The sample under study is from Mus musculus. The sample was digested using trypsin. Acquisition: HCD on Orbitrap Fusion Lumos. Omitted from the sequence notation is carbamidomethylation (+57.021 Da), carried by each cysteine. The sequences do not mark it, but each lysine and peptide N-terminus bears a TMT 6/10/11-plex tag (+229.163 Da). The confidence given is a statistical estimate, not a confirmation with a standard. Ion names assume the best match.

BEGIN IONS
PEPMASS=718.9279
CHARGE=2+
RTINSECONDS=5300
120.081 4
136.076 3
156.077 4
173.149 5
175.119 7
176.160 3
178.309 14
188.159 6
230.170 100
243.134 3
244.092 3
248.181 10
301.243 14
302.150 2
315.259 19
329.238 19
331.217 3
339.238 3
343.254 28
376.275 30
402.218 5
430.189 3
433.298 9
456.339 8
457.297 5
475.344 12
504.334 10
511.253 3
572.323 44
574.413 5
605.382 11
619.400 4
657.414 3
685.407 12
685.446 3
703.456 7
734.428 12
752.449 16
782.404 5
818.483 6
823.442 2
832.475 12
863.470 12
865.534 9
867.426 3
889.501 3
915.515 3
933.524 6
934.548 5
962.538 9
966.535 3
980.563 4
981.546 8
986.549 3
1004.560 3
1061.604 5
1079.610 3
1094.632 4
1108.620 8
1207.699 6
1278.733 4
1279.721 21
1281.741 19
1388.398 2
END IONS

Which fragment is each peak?
120.081 → imm F
230.170 → whole tag
301.243 → a1
329.238 → b1
376.275 → y1
433.298 → y2
457.297 → b2
504.334 → y3
572.323 → b3
605.382 → y4
657.414 → a4
685.407 → b4
752.449 → y5
832.475 → b5
865.534 → y6
915.515 → b6-H2O
933.524 → b6
980.563 → y7
986.549 → b7-H2O
1004.560 → b7
1108.620 → y8

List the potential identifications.
VQDIFTAGK
Probability: 99%

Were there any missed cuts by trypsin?
It has none.

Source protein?
Large neutral amino acids transporter small subunit 2 (Slc7a8, Q9QXW9), residues 185 to 193.